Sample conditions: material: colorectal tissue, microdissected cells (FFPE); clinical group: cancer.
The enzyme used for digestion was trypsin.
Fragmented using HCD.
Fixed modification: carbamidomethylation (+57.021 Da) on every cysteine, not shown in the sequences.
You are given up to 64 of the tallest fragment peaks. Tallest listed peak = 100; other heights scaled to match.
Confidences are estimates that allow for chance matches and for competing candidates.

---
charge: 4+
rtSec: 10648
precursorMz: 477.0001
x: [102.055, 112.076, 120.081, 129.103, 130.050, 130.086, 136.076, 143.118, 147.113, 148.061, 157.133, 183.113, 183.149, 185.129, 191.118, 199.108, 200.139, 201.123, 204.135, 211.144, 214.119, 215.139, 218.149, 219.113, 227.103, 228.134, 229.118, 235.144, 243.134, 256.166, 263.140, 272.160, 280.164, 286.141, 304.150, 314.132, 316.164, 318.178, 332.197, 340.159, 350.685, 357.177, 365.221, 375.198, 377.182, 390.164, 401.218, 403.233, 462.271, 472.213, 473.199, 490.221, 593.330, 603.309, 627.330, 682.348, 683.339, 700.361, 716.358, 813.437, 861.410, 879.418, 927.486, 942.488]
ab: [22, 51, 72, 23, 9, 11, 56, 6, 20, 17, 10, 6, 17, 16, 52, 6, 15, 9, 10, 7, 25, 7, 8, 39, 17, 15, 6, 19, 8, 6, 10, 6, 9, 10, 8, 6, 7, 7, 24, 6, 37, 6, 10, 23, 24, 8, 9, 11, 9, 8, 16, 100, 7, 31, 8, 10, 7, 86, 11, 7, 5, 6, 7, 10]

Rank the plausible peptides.
  AFLASPEYVNLPIN(deam)GNGK, 0.98

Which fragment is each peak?
490.221  y5
700.361  y7
120.081  imm(F)
136.076  imm(Y)
191.118  a2
219.113  b2
350.685  y7 2+
603.309  y6
214.119  internal VN
332.197  b3
377.182  internal YVN
375.198  y4
129.103  y1-H2O
102.055  imm(E)
147.113  y1
235.144  internal YV-CO
227.103  internal PE
183.149  internal LP-CO
185.129  internal LA
473.199  y5-NH3
228.134  internal NL
200.139  internal NL-CO
403.233  b4
130.086  y1-NH3
716.358  b7
204.135  y2
286.141  internal IN(deam)G
263.140  internal YV
157.133  internal LA-CO
201.123  internal IN(deam)-CO
390.164  internal PEY
813.437  y8
318.178  y3
211.144  internal LP
927.486  y9
683.339  y7-NH3
879.418  b8
272.160  internal LAS
229.118  internal IN(deam)
199.108  internal PE-CO
314.132  internal SPE
861.410  b8-H2O

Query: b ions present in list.
b2, b3, b4, b7 and b8.

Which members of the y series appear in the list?
y1, y2, y3, y4, y5, y6, y7, y8 and y9.